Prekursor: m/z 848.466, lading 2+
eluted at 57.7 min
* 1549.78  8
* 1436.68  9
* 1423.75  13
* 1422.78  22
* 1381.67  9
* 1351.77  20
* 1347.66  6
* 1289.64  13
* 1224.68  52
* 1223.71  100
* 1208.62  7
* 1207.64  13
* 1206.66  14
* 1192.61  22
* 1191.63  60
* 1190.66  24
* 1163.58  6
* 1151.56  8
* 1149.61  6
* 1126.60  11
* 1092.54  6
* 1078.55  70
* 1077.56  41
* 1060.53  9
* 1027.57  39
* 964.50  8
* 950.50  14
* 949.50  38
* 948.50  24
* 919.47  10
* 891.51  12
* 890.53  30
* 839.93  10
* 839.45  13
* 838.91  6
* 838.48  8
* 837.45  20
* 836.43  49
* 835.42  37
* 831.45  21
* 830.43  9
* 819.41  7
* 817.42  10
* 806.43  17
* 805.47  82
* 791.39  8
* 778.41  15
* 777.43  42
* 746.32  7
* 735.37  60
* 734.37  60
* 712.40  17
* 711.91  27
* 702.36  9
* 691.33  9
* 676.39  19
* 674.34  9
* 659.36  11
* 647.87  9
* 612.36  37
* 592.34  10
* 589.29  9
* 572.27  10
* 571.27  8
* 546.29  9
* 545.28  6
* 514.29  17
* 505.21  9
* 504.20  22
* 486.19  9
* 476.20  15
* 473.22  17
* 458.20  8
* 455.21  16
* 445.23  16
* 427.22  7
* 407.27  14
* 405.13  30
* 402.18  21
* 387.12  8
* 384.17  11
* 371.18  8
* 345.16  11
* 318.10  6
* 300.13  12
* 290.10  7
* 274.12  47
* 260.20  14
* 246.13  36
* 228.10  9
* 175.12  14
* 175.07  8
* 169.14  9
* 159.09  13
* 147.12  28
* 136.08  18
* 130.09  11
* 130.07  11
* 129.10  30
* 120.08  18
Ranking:
  SWAGAPVHLGQGQFLK (99%)
PTMs: none
Theoretical neutral mass: 1694.8893 Da
Explained intensity: 39%
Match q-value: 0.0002
Taxon: Homo sapiens
Precursor neutral mass: 1694.917 Da
Order not shown by the fragments: S1-W2, P6-V7, G10-Q11, G12-Q13
Peak annotations: 1223.71 y11, 274.12 b2, 777.43 y7, 1027.57 y9, 612.36 y11^2, 246.13 a2, 890.53 y8, 129.10 y1-H2O, 147.12 y1, 711.91 y14^2, 1422.78 y14, 402.18 b4, 1351.77 y13, 676.39 y13^2, 120.08 imm F, 514.29 y9^2, 473.22 b5, 445.23 a5, 455.21 b5-H2O, 407.27 y3, 260.20 y2, 1206.66 y11-NH3, 1289.64 b13, 839.45 parent-H2O^2, 159.09 imm W, 130.09 y1-NH3, 384.17 b4-H2O, 345.16 b3, 839.93 parent-NH3^2, 592.34 y5, 919.47 b9, 647.87 y12^2, 1436.68 b14, 1549.78 b15

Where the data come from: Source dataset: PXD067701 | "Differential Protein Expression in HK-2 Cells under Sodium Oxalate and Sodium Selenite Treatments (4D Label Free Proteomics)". Sample organism: Homo sapiens. Sample conditions: strain: HK-2; material: cells. Proteins were proteolysed with trypsin. Recorded with HCD fragmentation (instrument: Q Exactive).